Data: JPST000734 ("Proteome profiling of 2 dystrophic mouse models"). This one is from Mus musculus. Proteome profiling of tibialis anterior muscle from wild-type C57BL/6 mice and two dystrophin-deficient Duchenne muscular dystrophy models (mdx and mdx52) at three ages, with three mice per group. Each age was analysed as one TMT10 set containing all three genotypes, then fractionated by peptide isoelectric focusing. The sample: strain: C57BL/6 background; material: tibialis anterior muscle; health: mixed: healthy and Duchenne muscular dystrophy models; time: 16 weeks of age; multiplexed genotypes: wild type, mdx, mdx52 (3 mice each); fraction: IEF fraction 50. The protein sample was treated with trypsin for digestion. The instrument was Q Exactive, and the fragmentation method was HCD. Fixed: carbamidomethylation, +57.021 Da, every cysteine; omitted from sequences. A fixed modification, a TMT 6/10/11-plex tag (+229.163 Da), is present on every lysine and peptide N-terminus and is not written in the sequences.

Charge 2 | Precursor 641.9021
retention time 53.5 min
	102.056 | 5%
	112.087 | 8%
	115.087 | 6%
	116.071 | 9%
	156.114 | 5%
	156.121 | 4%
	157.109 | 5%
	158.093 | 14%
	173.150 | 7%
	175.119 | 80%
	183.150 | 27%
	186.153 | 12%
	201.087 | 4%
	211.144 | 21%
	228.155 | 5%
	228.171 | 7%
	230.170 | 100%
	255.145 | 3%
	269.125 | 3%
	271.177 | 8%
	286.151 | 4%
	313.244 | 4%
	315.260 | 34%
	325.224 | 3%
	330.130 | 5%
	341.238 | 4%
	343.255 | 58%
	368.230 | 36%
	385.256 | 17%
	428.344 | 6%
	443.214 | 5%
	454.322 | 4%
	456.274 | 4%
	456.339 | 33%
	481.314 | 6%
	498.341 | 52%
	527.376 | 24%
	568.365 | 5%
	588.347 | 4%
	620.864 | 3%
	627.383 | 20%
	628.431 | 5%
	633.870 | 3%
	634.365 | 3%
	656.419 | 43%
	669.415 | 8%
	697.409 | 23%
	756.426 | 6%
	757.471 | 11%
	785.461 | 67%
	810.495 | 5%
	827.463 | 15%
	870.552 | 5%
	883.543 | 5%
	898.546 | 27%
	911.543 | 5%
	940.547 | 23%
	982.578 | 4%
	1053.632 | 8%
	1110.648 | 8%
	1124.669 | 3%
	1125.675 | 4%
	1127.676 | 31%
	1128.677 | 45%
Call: LLAEELPLR - very strong
Modified residues: only the fixed ones; Formula: C56[13C]4H104N13[15N]O16; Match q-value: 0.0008; Species: Mus musculus
Matched peaks:
175.119 → y1
385.256 → y3
498.341 → y4
627.383 → y5
756.426 → y6
827.463 → y7
940.547 → y8
343.255 → b1
456.339 → b2
527.376 → b3
656.419 → b4
785.461 → b5
898.546 → b6
157.109 → y1-H2O
158.093 → y1-NH3
271.177 → y2-NH3
368.230 → y3-NH3
481.314 → y4-NH3
315.260 → a1
428.344 → a2
757.471 → a5
870.552 → a6
183.150 → int LP-CO
201.087 → int AE
211.144 → int LP
330.130 → int AEE
443.214 → int LAEE
102.056 → immonium E
112.087 → immonium R-NH3
230.170 → whole tag